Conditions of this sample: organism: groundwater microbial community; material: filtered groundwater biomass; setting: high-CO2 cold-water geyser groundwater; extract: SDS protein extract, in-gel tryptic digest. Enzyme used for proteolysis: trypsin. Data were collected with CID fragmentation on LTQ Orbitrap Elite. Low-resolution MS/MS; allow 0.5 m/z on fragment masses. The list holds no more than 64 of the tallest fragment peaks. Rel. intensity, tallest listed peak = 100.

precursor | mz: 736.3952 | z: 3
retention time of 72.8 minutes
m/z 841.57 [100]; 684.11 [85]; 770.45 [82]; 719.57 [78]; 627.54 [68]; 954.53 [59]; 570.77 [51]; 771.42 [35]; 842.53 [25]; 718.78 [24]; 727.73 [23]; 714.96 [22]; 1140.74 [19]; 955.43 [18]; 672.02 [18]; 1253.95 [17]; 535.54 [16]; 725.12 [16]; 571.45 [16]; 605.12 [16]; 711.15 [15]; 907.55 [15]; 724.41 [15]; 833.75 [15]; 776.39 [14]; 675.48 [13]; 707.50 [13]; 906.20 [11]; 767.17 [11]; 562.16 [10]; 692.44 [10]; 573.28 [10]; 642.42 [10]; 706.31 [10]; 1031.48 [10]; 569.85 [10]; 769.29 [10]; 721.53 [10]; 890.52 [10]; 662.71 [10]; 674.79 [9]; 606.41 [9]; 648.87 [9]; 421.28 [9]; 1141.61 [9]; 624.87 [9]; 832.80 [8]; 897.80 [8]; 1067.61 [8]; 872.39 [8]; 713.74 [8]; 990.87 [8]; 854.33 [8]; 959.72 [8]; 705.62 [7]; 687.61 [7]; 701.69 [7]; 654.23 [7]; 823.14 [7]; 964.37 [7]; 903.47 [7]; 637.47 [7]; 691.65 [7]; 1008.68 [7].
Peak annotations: y6 (706.31) | y9 +ITF (1067.61) | y12²⁺ +LVS (684.11) | y13²⁺ +A (719.57) | y16²⁺ +ITK (890.52) | b7 (642.42) | b8 +K (770.45) | b9 +A (841.57) | b9²⁺ (421.28) | b12 +LVS (1140.74) | b12²⁺ (570.77) | b20²⁺ (1031.48) | y11²⁺ or b13²⁺ (627.54) | b13 or y11 (1253.95) | b8+i (771.42) | b9+i (842.53) | b12+i (1141.61)
Best candidate: NGQAGITKALVSITFDNSDKK
Reliability: almost certain
PTMs: none
Elemental formula: C95H159N27O33
Calculated monoisotopic mass: 2206.1594 Da
Explained intensity: 52%
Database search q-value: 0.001
Measured neutral mass: 2206.164 Da
Stretches of unproven order: N1-G5, I6-T7, L10-S12, I13-F15, D16-K20